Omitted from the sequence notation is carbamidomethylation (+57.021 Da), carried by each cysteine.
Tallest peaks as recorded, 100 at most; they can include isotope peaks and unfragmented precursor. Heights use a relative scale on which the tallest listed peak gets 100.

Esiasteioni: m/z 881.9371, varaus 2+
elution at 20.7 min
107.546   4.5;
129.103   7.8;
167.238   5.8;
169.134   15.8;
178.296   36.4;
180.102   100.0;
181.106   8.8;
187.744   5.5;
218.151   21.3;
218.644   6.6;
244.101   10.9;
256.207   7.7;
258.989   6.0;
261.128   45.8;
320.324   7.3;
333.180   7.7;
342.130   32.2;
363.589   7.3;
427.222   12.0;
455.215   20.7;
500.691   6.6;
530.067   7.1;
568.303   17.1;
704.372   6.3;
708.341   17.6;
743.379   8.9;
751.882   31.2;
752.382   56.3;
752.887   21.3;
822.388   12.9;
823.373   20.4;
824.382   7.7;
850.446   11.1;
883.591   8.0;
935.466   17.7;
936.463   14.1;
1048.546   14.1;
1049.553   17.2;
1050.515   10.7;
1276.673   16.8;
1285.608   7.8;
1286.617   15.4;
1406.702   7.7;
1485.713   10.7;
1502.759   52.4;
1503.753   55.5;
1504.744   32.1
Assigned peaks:
ion	m/z
y13(2+) isotope	752.382
y13 isotope	1503.753
y13	1502.759
b2	261.128
int(PED)	342.130
y13 2nd isotope	1504.744
y13(2+)	751.882
y13(2+) 2nd isotope	752.887
y2	218.151
int(PEDI)	455.215
y8	935.466
y6	708.341
y9 isotope	1049.553
int(PEDII)	568.303
y11	1276.673
y8 isotope	936.463
y9	1048.546
y7	822.388
y13-NH3	1485.713
y13-NH3(2+)	743.379
y1-H2O	129.103
y3	333.180
Interpretation: IM(+15.99)PEDIIINCSKDAK
Confidence: 0.99
Elemental formula: C74H127N19O26S2
Theoretical neutral mass: 1761.8641 Da
Error: -2.5 ppm
Matched intensity: 61%
Backbone bonds with an ion: 8 of 14
Protein match: DNA topoisomerase 1 (TOP1, P11387)
Precursor neutral mass: 1761.860 Da
Stretches of unproven order: I1-M2, P3-E4, D5-I6, C10-K12, A14-K15

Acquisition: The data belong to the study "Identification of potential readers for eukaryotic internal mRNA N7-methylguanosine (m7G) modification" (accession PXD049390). The biological material was derived from Homo sapiens. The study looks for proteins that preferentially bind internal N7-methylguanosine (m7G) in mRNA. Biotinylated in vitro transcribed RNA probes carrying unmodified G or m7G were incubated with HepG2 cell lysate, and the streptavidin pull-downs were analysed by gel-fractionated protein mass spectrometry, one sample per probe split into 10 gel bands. Sample conditions: strain: HepG2; material: cell lysate; extract: biotinylated RNA probe streptavidin pull-down; fraction: gel band 03. Digestion: trypsin. The instrument in this experiment was Orbitrap Fusion Lumos.